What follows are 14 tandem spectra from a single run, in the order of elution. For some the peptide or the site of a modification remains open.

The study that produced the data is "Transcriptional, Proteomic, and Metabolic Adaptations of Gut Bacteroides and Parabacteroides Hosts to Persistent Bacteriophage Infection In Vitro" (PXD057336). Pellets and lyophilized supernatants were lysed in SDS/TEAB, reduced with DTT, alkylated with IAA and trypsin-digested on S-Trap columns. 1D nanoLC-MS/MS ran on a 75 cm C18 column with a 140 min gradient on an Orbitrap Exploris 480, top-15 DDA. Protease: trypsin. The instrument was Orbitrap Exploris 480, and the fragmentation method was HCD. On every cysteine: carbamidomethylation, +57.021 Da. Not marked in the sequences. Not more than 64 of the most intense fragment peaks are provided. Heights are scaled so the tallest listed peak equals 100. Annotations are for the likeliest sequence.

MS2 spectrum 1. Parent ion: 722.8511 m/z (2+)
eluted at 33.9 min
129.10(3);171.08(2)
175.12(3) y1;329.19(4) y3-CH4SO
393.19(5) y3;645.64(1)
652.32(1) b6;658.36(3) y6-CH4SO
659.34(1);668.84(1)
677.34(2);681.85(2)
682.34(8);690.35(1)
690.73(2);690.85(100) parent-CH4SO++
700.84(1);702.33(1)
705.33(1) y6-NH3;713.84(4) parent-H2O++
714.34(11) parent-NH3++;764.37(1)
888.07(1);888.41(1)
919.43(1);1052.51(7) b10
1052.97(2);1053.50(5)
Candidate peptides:
* RAGHTEATIDM[Oxidation]AR: fairly confident, 90%
Mods: oxidation on M11
Intensity explained: 80%
Observed mass: 1443.688 Da
Residues the ladder does not order: R1-E6, A7-D10, M11-A12

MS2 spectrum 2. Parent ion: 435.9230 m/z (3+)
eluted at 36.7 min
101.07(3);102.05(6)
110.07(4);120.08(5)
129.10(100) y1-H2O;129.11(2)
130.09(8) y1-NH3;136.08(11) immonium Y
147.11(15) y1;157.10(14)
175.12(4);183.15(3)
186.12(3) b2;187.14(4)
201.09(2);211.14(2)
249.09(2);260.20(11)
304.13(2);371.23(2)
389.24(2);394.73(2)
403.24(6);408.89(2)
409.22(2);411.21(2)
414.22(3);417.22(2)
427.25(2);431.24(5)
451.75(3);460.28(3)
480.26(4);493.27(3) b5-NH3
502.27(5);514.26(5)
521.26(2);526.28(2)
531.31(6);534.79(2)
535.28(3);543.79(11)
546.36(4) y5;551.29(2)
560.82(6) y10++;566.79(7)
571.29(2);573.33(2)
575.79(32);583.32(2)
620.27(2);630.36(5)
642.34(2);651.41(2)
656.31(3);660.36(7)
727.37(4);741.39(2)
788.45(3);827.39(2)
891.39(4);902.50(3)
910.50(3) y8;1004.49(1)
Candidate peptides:
* GKPLNSYGLTKK: fairly confident, 90%
Mods: none
Intensity explained: 41%
Observed mass: 1304.747 Da
Residues the ladder does not order: G1-K2, P3-L4, N5-Y7, G8-K11
Likely co-fragmented peptide: GVM[Oxidation]TNKEAAELK, 3+, precursor 436.23. Ions: b2 157.10, y2 260.20, b3 304.13, y3 389.24, y4 460.28, y5 531.31, y6 660.36, y7 788.45, y8 902.50

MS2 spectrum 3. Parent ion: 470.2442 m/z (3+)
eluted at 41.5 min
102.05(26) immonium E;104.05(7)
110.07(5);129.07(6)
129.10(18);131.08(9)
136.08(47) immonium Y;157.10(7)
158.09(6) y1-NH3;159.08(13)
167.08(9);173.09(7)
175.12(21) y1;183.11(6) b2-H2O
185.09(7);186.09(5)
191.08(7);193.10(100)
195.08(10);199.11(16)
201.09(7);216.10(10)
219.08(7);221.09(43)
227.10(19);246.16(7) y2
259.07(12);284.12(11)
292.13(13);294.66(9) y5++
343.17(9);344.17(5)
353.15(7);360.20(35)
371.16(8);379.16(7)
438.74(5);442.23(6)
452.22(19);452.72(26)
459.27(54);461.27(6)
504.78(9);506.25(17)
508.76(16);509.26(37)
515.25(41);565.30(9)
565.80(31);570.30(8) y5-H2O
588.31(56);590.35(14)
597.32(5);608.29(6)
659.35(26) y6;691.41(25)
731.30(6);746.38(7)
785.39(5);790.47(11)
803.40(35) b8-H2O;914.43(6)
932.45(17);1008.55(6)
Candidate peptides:
* TVAVYSEADRAAR: leaning, 70%
Observed mass: 1407.711 Da
Likely co-fragmented peptide: GYASPEGSAEVNAR, 3+, precursor 469.89. Ions: b2 221.09, b3 292.13, y3 360.20, b4 379.16, y4 459.27, y5 588.31, y7 746.38, y9 932.45

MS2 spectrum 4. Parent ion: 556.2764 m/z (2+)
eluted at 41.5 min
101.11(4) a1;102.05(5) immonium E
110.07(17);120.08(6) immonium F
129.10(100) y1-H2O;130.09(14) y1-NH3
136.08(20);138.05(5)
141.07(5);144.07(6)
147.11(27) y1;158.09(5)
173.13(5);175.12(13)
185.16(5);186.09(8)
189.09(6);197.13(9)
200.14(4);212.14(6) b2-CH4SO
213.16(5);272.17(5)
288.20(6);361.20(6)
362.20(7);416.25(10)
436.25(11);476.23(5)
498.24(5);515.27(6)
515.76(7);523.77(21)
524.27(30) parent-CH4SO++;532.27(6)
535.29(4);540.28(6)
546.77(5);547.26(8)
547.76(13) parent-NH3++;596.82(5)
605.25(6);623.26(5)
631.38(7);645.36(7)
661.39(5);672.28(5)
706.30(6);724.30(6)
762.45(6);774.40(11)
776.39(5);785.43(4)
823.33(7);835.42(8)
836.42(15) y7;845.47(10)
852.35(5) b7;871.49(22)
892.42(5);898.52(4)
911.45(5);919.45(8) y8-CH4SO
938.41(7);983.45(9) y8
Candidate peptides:
* KM[Oxidation]ADEFNLK: fairly confident, 90%
Mods: oxidation on M2
Intensity explained: 39%
Protein's organism: Bacteroides intestinalis
Observed mass: 1110.538 Da
Residues the ladder does not order: A3-N7

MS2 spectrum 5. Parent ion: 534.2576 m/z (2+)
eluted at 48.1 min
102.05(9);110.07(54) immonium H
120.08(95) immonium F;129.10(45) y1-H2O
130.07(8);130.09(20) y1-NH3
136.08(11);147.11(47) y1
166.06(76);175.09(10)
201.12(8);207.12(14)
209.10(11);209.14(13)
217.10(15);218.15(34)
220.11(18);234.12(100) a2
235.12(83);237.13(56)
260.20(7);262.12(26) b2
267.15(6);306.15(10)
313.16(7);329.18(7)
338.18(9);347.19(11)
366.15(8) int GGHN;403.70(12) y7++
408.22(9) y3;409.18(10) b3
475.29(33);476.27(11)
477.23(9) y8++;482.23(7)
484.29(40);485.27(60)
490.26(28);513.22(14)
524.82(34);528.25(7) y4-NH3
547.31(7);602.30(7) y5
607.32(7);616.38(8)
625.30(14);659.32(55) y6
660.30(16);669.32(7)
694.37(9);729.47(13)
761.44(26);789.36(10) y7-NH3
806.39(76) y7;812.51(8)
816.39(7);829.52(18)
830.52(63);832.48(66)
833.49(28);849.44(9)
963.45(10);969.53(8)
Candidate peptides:
* NFFGGHNFK: confident, 99%
Mods: none
Intensity explained: 38%
Observed mass: 1066.501 Da
Residues the ladder does not order: G5-H6, N7-F8

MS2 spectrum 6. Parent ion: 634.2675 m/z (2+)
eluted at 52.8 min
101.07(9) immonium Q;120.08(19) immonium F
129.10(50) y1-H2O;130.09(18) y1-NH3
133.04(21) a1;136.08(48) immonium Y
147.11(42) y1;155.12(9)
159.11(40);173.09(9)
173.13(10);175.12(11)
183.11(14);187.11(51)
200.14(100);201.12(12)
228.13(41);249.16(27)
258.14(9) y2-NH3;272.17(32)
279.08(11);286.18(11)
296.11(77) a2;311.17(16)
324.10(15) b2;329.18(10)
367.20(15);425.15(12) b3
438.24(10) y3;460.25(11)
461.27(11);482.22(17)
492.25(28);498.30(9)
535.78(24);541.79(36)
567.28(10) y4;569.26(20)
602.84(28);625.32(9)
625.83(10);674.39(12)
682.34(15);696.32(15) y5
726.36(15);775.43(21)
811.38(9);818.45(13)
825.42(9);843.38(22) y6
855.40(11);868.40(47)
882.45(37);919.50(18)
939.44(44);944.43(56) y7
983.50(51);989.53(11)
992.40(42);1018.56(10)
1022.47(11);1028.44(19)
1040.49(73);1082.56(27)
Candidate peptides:
* CYTFEEYQK: confident, 99%
Mods: only the fixed ones
Intensity explained: 28%
Observed mass: 1266.520 Da
Residues the ladder does not order: C1-Y2, Y7-Q8
Likely co-fragmented peptide: SVVTGVEM[Oxidation]FRK, 2+, precursor 634.84. Ions: b2 187.11, b3 286.18, y5 726.36, y7 882.45, y8 983.50, y9 1082.56

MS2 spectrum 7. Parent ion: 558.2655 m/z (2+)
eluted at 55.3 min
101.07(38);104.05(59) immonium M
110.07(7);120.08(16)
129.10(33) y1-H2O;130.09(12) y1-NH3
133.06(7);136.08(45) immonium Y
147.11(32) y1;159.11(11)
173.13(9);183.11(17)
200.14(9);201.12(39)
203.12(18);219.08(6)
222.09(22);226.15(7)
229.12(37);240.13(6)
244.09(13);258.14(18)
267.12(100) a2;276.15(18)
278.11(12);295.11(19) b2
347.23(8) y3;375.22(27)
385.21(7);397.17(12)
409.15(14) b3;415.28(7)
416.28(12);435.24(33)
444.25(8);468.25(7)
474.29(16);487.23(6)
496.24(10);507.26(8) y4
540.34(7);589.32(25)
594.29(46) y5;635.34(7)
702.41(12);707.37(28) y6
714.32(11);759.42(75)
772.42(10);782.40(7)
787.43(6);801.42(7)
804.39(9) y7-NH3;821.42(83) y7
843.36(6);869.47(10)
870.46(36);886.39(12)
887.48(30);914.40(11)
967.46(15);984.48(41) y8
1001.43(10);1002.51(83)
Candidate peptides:
* MYNISCSLK: confident, 99%
Mods: only the fixed ones
Intensity explained: 39%
Protein's organism: Bacteroides intestinalis
Observed mass: 1114.516 Da
Residues the ladder does not order: S7-L8
Likely co-fragmented peptide: IDQGIDVVEK, 2+, precursor 558.30. Ions: b2 229.12, y2 276.15, y3 375.22, y4 474.29, y5 589.32, y6 702.41, y7 759.42, y8 887.48, y9 1002.51

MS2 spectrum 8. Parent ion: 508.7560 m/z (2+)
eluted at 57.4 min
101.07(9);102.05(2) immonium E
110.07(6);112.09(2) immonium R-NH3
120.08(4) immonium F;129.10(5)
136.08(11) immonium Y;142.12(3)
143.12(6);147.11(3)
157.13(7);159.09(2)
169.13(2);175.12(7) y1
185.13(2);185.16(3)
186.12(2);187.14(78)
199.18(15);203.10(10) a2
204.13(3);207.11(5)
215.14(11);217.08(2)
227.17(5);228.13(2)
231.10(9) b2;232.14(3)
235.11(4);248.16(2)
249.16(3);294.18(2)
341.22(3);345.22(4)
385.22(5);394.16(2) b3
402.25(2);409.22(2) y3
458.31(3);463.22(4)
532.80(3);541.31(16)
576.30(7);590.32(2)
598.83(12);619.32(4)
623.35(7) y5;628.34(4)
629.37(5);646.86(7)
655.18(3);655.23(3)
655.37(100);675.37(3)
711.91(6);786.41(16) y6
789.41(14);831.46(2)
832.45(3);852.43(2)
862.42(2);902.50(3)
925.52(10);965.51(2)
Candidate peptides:
* TEYITFSR: fairly confident, 90%
Mods: none
Intensity explained: 15%
Observed mass: 1015.497 Da
Residues the ladder does not order: T1-E2, I4-T5, F6-S7
Likely co-fragmented peptide: IINVLGSDGK, 2+, precursor 508.29. Ions: y1 147.11, y2 204.13, b2 227.17, y6 576.30, y7 675.37, y8 789.41, y9 902.50

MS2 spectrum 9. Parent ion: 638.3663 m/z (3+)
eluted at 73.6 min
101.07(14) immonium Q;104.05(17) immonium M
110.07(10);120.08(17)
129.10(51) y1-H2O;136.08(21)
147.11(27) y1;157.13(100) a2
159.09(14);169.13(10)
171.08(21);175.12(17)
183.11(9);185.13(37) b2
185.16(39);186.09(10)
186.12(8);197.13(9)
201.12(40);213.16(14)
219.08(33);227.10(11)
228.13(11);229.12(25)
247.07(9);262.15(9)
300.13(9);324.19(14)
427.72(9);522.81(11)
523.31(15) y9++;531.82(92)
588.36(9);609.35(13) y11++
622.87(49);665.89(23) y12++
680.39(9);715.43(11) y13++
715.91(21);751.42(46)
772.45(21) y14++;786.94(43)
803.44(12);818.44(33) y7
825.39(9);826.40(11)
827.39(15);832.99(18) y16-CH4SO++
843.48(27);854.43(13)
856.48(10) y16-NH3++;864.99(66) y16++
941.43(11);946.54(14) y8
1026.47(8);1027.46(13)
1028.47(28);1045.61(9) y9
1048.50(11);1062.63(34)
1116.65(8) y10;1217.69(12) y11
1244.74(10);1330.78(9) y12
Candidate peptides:
* AIGQNVLTAVKPSQLM[Oxidation]VK: tentative, 50%
* ALGQNVLTAVKPSQLM[Oxidation]VK: tentative, 50%
Observed mass: 1912.077 Da

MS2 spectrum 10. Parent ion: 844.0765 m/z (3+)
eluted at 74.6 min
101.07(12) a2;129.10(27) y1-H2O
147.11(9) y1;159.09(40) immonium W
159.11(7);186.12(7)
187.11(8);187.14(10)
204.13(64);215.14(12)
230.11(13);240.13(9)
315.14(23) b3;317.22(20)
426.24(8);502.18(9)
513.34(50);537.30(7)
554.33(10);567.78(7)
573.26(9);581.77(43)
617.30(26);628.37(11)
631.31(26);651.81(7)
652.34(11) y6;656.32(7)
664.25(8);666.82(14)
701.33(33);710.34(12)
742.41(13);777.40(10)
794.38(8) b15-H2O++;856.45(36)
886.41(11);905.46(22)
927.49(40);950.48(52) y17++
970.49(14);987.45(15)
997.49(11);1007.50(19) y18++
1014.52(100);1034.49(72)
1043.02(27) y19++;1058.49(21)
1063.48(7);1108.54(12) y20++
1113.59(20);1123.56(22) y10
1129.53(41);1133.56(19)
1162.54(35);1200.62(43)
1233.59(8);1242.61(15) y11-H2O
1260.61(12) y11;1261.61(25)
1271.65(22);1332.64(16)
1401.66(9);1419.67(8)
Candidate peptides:
* GAWMANPAMVQIHPTCIPVHGDK: fairly confident, 85%
Mods: only the fixed ones
Intensity explained: 22%
Observed mass: 2529.208 Da
Residues the ladder does not order: G1-W3, P7-I12, P14-I17, P18-D22
Likely co-fragmented peptide: VGDNYDKIEQVASVSANNDPVIGK, 3+, precursor 844.75. Ions: y2 204.13, y3 317.22, y5 513.34, y6 628.37, y7 742.41, y8 856.45, y9 927.49, y10 1014.52, y11 1113.59, b10 1162.54, y12 1200.62, b11 1261.61, y13 1271.65, b12 1332.64, b13 1419.67

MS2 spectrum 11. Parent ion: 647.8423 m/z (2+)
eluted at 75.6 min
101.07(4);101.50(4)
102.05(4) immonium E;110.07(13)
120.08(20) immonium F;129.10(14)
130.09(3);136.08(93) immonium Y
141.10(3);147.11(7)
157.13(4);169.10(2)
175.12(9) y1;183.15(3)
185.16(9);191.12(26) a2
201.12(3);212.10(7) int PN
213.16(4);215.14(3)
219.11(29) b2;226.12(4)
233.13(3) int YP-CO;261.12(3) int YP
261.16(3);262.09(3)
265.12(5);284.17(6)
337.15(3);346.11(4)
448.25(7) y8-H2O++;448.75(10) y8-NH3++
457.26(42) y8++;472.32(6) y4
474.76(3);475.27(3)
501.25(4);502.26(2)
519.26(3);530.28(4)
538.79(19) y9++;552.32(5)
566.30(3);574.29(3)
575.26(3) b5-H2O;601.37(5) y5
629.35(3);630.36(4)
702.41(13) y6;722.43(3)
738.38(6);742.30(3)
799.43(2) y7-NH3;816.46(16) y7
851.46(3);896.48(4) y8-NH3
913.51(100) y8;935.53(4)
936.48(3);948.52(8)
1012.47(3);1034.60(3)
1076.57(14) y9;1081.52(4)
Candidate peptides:
* AFYPNTEALLR: confident, 99%
Mods: none
Intensity explained: 71%
Observed mass: 1293.670 Da
Residues the ladder does not order: A1-F2, A8-L10

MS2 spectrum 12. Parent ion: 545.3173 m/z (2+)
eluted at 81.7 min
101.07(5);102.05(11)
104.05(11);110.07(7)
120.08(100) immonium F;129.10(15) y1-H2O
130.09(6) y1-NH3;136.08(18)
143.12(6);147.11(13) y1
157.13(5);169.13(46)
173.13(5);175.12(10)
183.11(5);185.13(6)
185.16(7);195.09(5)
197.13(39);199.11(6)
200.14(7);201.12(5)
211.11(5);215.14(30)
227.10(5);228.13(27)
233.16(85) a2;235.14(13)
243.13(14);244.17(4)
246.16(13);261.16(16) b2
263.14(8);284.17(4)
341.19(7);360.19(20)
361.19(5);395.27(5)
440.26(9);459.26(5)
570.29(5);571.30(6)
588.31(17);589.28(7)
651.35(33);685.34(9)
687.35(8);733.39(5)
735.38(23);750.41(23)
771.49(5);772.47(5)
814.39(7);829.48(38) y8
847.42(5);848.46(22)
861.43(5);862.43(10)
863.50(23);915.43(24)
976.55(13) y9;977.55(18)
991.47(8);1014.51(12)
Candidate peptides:
* LFGADLNVIK: fairly confident, 90%
Mods: none
Intensity explained: 30%
Observed mass: 1088.620 Da
Residues the ladder does not order: G3-I9
Likely co-fragmented peptide: FIPVYVTENMVGHK, 3+, precursor 545.28. Ions: y2 284.17, y3 341.19, y4 440.26, y6 685.34, y7 814.39, y8 915.43, y9 1014.51

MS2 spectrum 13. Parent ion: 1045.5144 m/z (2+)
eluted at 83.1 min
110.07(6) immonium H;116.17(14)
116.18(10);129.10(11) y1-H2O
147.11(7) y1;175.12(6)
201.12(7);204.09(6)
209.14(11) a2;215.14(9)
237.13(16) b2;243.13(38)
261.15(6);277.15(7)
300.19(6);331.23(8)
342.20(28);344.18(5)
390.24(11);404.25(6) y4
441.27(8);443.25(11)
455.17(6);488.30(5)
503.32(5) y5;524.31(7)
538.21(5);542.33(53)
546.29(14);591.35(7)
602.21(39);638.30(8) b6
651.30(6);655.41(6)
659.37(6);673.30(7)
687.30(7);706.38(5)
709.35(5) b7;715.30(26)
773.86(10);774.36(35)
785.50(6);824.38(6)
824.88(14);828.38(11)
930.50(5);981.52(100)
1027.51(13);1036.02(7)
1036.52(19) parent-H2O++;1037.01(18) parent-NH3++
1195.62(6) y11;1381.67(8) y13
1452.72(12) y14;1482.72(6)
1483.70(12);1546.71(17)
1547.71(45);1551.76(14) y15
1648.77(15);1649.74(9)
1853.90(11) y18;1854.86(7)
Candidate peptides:
* HVGMNVAADCFINSAVTGVK: fairly confident, 85%
Mods: only the fixed ones
Intensity explained: 19%
Observed mass: 2089.014 Da
Residues the ladder does not order: H1-V2, G3-N5, A8-D9, C10-A15, T17-V19
Likely co-fragmented peptide: LEVVTPEENM[Oxidation]GDVIGDLNK, 2+, precursor 1044.51. Ions: b2 243.13, y2 261.15, b3 342.20, b4 441.27, y5 546.29, y6 659.37, y14 1546.71

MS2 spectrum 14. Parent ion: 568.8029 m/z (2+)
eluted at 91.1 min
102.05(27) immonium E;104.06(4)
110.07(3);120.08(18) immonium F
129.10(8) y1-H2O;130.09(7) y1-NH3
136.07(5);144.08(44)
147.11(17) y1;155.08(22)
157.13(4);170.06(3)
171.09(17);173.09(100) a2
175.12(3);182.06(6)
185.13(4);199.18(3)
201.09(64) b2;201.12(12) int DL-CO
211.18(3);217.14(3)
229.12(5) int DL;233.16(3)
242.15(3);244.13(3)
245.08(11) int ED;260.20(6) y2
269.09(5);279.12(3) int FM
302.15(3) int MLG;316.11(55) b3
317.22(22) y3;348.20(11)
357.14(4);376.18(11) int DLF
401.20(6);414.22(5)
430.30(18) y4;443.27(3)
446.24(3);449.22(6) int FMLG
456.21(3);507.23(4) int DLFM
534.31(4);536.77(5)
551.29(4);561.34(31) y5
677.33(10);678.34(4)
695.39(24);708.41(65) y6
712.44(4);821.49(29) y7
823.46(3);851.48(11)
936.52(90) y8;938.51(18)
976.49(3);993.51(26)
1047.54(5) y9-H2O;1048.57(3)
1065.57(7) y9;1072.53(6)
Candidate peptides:
* AEDLFMLGIK: confident, 99%
Mods: none
Intensity explained: 68%
Observed mass: 1135.591 Da
Residues the ladder does not order: none